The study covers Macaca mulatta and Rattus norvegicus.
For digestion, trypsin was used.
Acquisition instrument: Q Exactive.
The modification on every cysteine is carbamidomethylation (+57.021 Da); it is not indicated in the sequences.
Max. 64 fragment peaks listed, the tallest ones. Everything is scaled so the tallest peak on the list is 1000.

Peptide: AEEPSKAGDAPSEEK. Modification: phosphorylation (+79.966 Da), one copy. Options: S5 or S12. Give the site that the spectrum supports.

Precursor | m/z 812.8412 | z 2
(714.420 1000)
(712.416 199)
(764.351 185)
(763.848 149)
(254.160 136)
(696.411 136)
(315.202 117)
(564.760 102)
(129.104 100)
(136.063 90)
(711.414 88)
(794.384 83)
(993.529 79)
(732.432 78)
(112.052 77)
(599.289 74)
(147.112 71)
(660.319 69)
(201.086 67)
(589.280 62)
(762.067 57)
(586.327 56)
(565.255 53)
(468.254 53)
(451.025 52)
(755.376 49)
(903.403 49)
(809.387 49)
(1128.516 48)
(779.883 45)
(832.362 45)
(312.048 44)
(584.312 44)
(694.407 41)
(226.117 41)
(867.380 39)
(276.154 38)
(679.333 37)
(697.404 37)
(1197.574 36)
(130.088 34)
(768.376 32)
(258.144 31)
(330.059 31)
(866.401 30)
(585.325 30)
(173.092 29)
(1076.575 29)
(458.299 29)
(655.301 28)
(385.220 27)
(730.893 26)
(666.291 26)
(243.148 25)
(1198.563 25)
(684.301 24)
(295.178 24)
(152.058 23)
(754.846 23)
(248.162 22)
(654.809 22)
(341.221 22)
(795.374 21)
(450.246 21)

Site: S5. Peptide: AEEPS[Phospho]KAGDAPSEEK. Fits S5, not S12: y5 at 589.280, y6 at 660.319 and y9 at 903.403.

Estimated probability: 0.99
Fragment ions: 130.088 -> y1-NH3; 147.112 -> y1; 173.092 -> a2; 201.086 -> b2; 258.144 -> y2-H2O; 276.154 -> y2; 589.280 -> y5; 599.289 -> y12-H3PO4++; 660.319 -> y6; 763.848 -> prec-H3PO4++; 764.351 -> prec-H3PO4++ isotope; 832.362 -> y8; 867.380 -> b9-H3PO4; 903.403 -> y9; 1197.574 -> y12-H3PO4